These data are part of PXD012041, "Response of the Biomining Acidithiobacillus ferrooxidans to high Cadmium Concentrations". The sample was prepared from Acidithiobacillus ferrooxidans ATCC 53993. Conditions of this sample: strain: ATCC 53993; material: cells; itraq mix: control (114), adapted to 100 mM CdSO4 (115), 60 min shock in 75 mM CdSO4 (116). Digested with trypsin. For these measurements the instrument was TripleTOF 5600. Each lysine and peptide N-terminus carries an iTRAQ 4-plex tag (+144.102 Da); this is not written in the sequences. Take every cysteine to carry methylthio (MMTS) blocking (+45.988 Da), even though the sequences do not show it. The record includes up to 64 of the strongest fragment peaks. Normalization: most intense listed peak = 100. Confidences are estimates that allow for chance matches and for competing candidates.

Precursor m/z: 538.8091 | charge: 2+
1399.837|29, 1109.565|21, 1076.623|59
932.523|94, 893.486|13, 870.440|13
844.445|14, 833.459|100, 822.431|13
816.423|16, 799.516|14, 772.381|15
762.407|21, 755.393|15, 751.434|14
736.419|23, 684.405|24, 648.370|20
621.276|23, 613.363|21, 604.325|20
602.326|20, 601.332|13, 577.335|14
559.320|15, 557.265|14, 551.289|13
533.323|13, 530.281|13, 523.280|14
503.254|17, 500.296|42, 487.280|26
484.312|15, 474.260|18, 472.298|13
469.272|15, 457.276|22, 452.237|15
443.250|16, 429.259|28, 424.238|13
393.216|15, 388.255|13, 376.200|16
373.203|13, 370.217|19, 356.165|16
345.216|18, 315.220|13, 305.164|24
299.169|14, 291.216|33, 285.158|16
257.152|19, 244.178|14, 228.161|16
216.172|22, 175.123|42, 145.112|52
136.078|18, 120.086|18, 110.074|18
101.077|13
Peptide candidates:
#1 VANALAAFR 0.98
Mods: only the fixed ones
Error: -20.8 ppm
Cleavages seen: 5 of 8
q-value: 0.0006
Source protein: Lipoyl synthase (lipA, B5EMR4)
Protein positions: 172-180
Observed mass: 1075.604 Da
Residues the ladder does not order: L5-A6, A7-R9
What each peak is:
| m/z | ion |
|---|---|
| 833.46 | y8 |
| 500.30 | b4 |
| 429.26 | b3 |
| 305.16 | y2-NH3 |
| 684.41 | b6 |
| 648.37 | y6 |
| 376.20 | y3-NH3 |
| 816.42 | y8-NH3 |
| 299.17 | int(NAL) |
| 577.34 | y5 |
| 244.18 | b1 |
| 315.22 | b2 |
| 373.20 | y7-NH3^2 |
| 472.30 | a4 |